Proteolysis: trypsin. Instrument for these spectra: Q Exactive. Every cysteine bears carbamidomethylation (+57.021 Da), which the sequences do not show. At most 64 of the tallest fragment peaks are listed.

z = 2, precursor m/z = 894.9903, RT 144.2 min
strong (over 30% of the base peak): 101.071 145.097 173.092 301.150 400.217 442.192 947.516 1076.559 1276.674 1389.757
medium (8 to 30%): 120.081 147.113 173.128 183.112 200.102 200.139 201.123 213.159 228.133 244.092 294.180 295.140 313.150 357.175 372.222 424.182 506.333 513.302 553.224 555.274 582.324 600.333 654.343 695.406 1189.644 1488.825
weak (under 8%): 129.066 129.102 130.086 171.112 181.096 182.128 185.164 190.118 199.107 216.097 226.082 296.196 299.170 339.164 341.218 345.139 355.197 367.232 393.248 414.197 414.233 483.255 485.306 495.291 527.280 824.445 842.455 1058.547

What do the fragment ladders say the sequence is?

Since the precursor at m/z 894.9903 has charge 2+, its neutral mass is 1787.966 Da.

The y-ion series, read from the C-terminus, with a start of 19.018 (water plus a proton):
y1 147.113: +128.095 = K
y2 294.180: +147.067 = F
y3 393.248: +99.068 = V
y4 506.333: +113.085 = L/I
y 947.516: +441.183 = a stretch of undetermined residues
y 1076.559: +129.043 = E
y 1189.644: +113.085 = L/I
y 1276.674: +87.030 = S
y 1389.757: +113.083 = L/I
y 1488.825: +99.068 = V
Delta mass, final y ion to intact peptide (MH+): 300.15 = a stretch of undetermined residues

Series: b; read from: N-terminus; start: a proton (1.007):
b2 173.092: +172.085 = a mass that would fit A + T
b3 301.150: +128.058 = Q
b4 400.217: +99.067 = V
b5 513.302: +113.085 = L/I
b6 600.333: +87.031 = S
b8 842.455: +242.122 = a mass that would fit E + L/I, or K + N

From these steps alone: <172.085>QVLSLE<441.183>LVFK. Mass does not tell L from I, so L stands for either.

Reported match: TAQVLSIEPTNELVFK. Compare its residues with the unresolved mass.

Gap 172.085 -> TA (172.085)
Gap 441.183 -> PTNE (441.186)
Total: 1787.967 Da calculated, 1787.966 Da from the precursor.

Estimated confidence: very high, 99%
Annotation:
m/z 101.071: imm Q
m/z 120.081: imm F
m/z 129.102: y1-H2O
m/z 130.086: y1-NH3
m/z 145.097: a2
m/z 147.113: y1
m/z 171.112: internal PT-CO
m/z 173.092: b2
m/z 173.128: internal LS-CO
m/z 181.096: internal PT-H2O
m/z 183.112: internal LS-H2O
m/z 185.164: internal VL-CO
m/z 199.107: internal PT
m/z 200.102: internal AQ
m/z 200.139: internal QV-CO
m/z 201.123: internal LS
m/z 213.159: internal VL
m/z 216.097: internal TN
m/z 226.082: internal NE-H2O
m/z 228.133: internal QV
m/z 244.092: internal NE
m/z 294.180: y2
m/z 295.140: internal PTN-H2O
m/z 299.170: internal AQV
m/z 301.150: b3
m/z 313.150: internal PTN
m/z 339.164: internal NEL-H2O
m/z 341.218: internal QVL
m/z 345.139: internal TNE
m/z 357.175: internal NEL
m/z 372.222: a4
m/z 393.248: y3
m/z 400.217: b4
m/z 442.192: internal EPTN
m/z 485.306: a5
m/z 495.291: b5-H2O
m/z 506.333: y4
m/z 513.302: b5
m/z 555.274: internal PTNEL
m/z 582.324: b6-H2O
m/z 600.333: b6
m/z 654.343: internal PTNELV
m/z 695.406: b7-H2O
m/z 824.445: b8-H2O
m/z 842.455: b8
m/z 947.516: y8
m/z 1058.547: y9-H2O
m/z 1076.559: y9
m/z 1189.644: y10
m/z 1276.674: y11
m/z 1389.757: y12
m/z 1488.825: y13